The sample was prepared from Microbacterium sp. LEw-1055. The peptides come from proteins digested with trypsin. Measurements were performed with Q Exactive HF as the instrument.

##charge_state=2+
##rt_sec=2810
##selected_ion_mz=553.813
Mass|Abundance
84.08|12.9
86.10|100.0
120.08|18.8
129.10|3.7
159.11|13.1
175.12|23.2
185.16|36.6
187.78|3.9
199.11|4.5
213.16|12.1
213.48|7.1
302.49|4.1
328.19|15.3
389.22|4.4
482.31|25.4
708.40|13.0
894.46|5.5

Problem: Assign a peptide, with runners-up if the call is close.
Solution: IVDAPEPPLR
Confidence in the match: 99%

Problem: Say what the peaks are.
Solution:
immonium L/I	86.10
y1	175.12
a2	185.16
b2	213.16
b3	328.19
y4	482.31
y6	708.40
y8	894.46

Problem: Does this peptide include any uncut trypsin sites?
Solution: No, none.

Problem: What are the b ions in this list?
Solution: b2 and b3.

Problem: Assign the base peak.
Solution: m/z 86.10 = immonium L/I; the immonium ion of leucine or isoleucine.